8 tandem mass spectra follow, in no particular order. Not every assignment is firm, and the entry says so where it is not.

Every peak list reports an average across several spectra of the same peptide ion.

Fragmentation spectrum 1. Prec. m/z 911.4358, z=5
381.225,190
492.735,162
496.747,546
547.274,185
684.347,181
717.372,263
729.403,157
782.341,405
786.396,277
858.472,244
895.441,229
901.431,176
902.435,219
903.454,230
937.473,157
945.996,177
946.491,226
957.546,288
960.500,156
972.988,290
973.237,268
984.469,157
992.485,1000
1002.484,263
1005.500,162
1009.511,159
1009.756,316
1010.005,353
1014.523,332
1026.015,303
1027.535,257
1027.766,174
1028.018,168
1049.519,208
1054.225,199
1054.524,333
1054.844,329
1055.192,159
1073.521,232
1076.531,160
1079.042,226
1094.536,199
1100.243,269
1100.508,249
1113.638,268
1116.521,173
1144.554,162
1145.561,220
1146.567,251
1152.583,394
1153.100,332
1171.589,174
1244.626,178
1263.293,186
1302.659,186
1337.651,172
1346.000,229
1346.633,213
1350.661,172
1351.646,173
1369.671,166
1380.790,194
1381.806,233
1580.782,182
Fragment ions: 782.341 [y6+]; 895.441 [y7+ +L]; 992.485 [y8+ +P]; 496.747 [y8++]; 547.274 [y9++ +T]; 1350.661 [y12+ +SGL]; 945.996 [y17++]; 1014.523 [y18++ +H]; 1079.042 [y19++ +E]; 1152.583 [y20++ +F]; 1244.626 [y22++ +AL]; 1580.782 [y28++]; 1116.521 [b30+++]; 1076.531 [y9-NH3+]; 937.473 [y17-NH3++]; 1005.500 [y18-H2O++]; 901.431 [b16-H2O++]; 1351.646 [b24-H2O++]; 946.491 [y17++ iso1]; 1153.100 [y20++ iso1]
Call: MN(+0.98)NSAFTFQTLHPDTIMDALFEHGIRVDSGLTPLNSYENR 0.45; or MNN(+0.98)SAFTFQTLHPDTIMDALFEHGIRVDSGLTPLNSYENR 0.45
From protein: Stress response kinase A (srkA, P0C0K3)
Position in protein: 1-40

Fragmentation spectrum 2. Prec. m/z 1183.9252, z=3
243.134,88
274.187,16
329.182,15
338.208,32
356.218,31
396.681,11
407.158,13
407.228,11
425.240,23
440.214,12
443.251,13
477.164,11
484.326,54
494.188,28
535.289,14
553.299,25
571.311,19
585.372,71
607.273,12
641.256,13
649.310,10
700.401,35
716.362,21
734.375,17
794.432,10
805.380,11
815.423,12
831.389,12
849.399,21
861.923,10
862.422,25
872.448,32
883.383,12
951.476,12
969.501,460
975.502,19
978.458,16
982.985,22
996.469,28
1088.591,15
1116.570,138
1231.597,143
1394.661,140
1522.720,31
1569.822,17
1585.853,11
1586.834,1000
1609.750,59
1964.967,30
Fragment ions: 274.187 [y2+ +VR]; 649.310 [y5+ +C(+57.02)SQ]; 862.422 [y7+ +NV]; 975.502 [y8+ +L]; 1088.591 [y9+ +I]; 1586.834 [y14+]; 716.362 [b7+]; 831.389 [b8+ +N(+0.98)]; 1231.597 [b22++]; 1569.822 [y14-NH3+]; 243.134 [internal-EI]; 338.208 [internal-EIL-H2O]; 356.218 [internal-EIL]
Call: MSVVVAEN(+0.98)TEHHQLVC(+57.02)KGALQEILNVC(+57.02)SQVR 0.90
From protein: Magnesium-transporting ATPase, P-type 1 (mgtA, P0ABB8)
Position in protein: 452-482

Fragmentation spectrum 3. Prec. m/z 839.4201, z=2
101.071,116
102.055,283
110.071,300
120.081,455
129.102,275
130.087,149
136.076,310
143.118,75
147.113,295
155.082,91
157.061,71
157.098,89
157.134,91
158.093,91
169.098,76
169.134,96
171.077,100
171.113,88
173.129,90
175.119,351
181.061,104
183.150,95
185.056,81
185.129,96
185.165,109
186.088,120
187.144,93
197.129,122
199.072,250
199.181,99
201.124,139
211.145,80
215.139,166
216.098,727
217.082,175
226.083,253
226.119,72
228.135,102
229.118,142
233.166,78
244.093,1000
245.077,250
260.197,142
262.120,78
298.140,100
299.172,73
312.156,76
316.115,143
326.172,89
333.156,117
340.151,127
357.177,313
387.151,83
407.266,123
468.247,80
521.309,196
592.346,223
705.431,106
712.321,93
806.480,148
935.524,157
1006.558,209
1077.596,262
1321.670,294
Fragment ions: 147.113 [y1+ +K]; 260.197 [y2+ +L]; 407.266 [y3+ +F]; 521.309 [y4+ +N]; 592.346 [y5+ +A]; 705.431 [y6+ +L]; 806.480 [y7+ +T]; 935.524 [y8+ +E]; 1006.558 [y9+ +A]; 1077.596 [y10+ +A]; 1321.670 [y12+ +N(+0.98)E]; 244.093 [b2+ +NE]; 357.177 [b3+ +L]; 129.102 [y1-H2O+]; 130.087 [y1-NH3+]; 226.083 [b2-H2O+]; 340.151 [b3-NH3+]; 216.098 [a2+]; 157.134 [internal-LA-CO]; 158.093 [internal-AN-CO]; 185.129 [internal-LA]; 186.088 [internal-AN]; 187.144 [internal-TL-CO]; 197.129 [internal-TL-H2O]; 201.124 [internal-LN(+0.98)-CO]; 215.139 [internal-TL]; 217.082 [internal-N(+0.98)E-CO]; 229.118 [internal-LN(+0.98)]; 245.077 [internal-N(+0.98)E]; 262.120 [internal-NF]; 299.172 [internal-LAN]; 316.115 [internal-N(+0.98)EA]; 333.156 [internal-ANF]; 387.151 [internal-N(+0.98)EAA]; 102.055 [imm. E]; 120.081 [imm. F]
Call: NELN(+0.98)EAAETLANFLK 0.99
From protein: Phosphoheptose isomerase (gmhA, P63224)
Position in protein: 8-22

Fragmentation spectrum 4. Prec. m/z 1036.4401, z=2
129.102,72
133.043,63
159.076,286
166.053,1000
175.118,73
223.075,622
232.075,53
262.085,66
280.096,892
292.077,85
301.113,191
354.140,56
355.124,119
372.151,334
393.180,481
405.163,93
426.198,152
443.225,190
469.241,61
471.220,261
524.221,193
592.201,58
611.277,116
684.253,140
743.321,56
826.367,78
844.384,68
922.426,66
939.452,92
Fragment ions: 166.053 [y1+ +M(+15.99)]; 223.075 [y2+ +G]; 280.096 [y3+ +G]; 393.180 [y4+ +L]; 524.221 [y5+ +M]; 684.253 [y6+ +C(+57.02)]; 301.113 [b3+ +N(+0.98)GQ]; 372.151 [b4+ +A]; 471.220 [b5+ +V]; 844.384 [b9+]; 159.076 [y2-CH4SO+]; 262.085 [y3-H2O+]; 354.140 [b4-H2O+]; 355.124 [b4-NH3+]; 611.277 [b7-H2O+]; 826.367 [b9-H2O+]; 939.452 [b10-H2O+]; 443.225 [a5+]; 232.075 [internal-AC(+57.02)]; 292.077 [internal-C(+57.02)M]; 405.163 [internal-C(+57.02)ML]; 133.043 [imm. C(cam)]
Call: N(+0.98)GQAVGTNTIGSSEAC(+57.02)MLGGM(+15.99) 0.99

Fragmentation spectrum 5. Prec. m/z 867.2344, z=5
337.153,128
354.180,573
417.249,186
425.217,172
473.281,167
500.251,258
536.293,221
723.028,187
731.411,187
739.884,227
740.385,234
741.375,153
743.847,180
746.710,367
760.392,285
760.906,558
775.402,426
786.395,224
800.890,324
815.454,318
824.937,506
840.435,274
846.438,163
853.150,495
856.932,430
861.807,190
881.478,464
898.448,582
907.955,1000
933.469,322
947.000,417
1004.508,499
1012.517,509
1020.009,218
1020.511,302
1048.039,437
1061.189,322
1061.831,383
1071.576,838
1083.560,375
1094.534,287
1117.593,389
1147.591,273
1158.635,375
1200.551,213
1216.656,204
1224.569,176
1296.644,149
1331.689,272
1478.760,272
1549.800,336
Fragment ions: 417.249 [y3+ +LER]; 731.411 [y6+ +KAD]; 846.438 [y7+ +D]; 933.469 [y8+ +S]; 1004.508 [y9+ +A]; 1117.593 [y10+ +L]; 1216.656 [y11+ +V]; 1331.689 [y12+ +D]; 1478.760 [y13+ +F]; 739.884 [y13++]; 1549.800 [y14+ +A]; 775.402 [y14++]; 824.937 [y15++ +V]; 881.478 [y16++ +L]; 947.000 [y17++ +M]; 1012.517 [y18++ +M]; 1048.039 [y19++ +A]; 1083.560 [y20++ +A]; 1147.591 [y21++ +Q]; 840.435 [y23+++ +PQ]; 500.251 [b4+]; 743.847 [b13++]; 856.932 [b15++ +IL]; 1020.009 [b18++ +TPQ]; 723.028 [b19+++ +Q]; 746.710 [b20+++ +A]; 354.180 [b3-H2O+]; 898.448 [b16-H2O++]; 425.217 [internal-PQQA]; 740.385 [y13++ iso1]; 1020.511 [b18++ iso1]
Call: NEKQPFYGEHQAGILTPQQAAMMLVAFDVLASDKADLER 0.99
From protein: Deferrochelatase (efeB, P31545)
Position in protein: 51-89

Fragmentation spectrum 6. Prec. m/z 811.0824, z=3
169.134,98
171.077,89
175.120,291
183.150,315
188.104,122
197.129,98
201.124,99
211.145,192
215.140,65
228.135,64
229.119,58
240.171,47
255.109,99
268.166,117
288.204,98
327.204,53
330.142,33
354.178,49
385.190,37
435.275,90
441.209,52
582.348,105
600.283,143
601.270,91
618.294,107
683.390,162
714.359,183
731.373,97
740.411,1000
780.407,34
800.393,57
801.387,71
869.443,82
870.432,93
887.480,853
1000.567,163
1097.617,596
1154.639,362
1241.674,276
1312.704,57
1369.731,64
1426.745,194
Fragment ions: 175.120 [y1+ +R]; 288.204 [y2+ +I]; 435.275 [y3+ +F]; 683.390 [y5+ +TF]; 740.411 [y6+ +G]; 887.480 [y7+ +F]; 1000.567 [y8+ +L]; 1097.617 [y9+ +P]; 1154.639 [y10+ +G]; 1241.674 [y11+ +S]; 1312.704 [y12+ +A]; 1369.731 [y13+ +G]; 1426.745 [y14+ +G]; 601.270 [b6-H2O+]; 714.359 [b7-H2O+]; 801.387 [b8-H2O+]; 183.150 [internal-PL-CO]; 197.129 [internal-TL-H2O]; 201.124 [internal-LS]; 211.145 [internal-PL]; 215.140 [internal-TL]; 268.166 [internal-GPL]
Call: N(+0.98)TGMTLLSSVGGASGPLFGTFFIR 0.99
From protein: PEP-dependent dihydroxyacetone kinase, ADP-binding subunit DhaL (dhaL, P76014)
Position in protein: 67-90

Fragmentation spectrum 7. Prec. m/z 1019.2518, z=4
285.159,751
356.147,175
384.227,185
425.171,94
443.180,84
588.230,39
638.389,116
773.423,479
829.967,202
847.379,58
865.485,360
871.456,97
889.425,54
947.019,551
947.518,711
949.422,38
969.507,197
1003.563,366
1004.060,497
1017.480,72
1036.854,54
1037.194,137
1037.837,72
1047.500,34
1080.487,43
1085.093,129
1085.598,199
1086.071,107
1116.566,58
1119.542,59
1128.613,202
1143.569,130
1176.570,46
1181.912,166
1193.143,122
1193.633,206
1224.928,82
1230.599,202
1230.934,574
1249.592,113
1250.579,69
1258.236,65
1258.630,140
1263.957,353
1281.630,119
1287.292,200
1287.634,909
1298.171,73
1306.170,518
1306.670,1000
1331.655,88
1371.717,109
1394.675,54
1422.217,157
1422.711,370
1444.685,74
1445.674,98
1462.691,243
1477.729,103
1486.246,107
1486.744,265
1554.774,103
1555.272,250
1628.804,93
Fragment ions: 638.389 [y5+]; 384.227 [y6++ +E]; 773.423 [y12++]; 829.967 [y13++ +L]; 865.485 [y14++ +A]; 947.019 [y15++ +Y]; 1003.563 [y16++ +L]; 1085.093 [y17++ +Y]; 1128.613 [y18++ +S]; 1193.143 [y19++ +E]; 1306.170 [y21++ +PE]; 1371.717 [y22++ +M]; 1422.217 [y23++ +T]; 1486.246 [y24++ +Q]; 1554.774 [y25++ +H]; 1036.854 [y25+++]; 1230.599 [y30+++]; 1287.292 [y32+++ +AV]; 1477.729 [y24-NH3++]; 949.422 [b9-NH3+]; 1445.674 [b13-H2O+]; 356.147 [internal-PEE]; 443.180 [internal-PEES]; 947.518 [y15++ iso1]; 1004.060 [y16++ iso1]; 1037.194 [y25+++ iso1]; 1085.598 [y17++ iso1]; 1193.633 [y19++ iso1]; 1230.934 [y30+++ iso1]; 1306.670 [y21++ iso1]; 1422.711 [y23++ iso1]; 1486.744 [y24++ iso1]; 1555.272 [y25++ iso1]
Call: N(+0.98)VAVFDTAFHQTMPEESYLYALPYNLYKEHGIRR 0.60; or NVAVFDTAFHQ(+0.98)TMPEESYLYALPYNLYKEHGIRR 0.40
From protein: Acetate kinase (ackA, P0A6A3)
Position in protein: 145-178

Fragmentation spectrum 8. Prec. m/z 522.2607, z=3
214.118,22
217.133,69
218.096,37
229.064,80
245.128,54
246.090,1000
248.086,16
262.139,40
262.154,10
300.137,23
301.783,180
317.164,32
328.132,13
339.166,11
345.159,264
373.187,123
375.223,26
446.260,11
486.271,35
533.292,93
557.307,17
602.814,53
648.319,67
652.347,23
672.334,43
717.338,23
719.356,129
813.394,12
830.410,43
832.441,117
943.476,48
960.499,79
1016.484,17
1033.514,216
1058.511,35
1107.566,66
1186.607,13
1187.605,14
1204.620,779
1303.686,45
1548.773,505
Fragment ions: 262.139 [y2+ +DK]; 375.223 [y3+ +L]; 446.260 [y4+ +A]; 533.292 [y5+ +S]; 648.319 [y6+ +D]; 719.356 [y7+ +A]; 832.441 [y8+ +L]; 960.499 [y9+ +Q]; 1107.566 [y10+ +F]; 1204.620 [y11+ +P]; 602.814 [y11++]; 652.347 [y12++ +V]; 943.476 [y9-NH3+]; 1186.607 [y11-H2O+]; 373.187 [internal-PFQ]; 486.271 [internal-PFQL]; 557.307 [internal-PFQLA]; 672.334 [internal-PFQLAD]; 1187.605 [y11-H2O+ iso1]
Call: M(+15.99)NVPFQLADSALDK 0.99
From protein: Phosphoserine aminotransferase (serC, P23721)
Position in protein: 298-311

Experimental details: The biological source of the sample is Escherichia coli. Precursors were fragmented using HCD.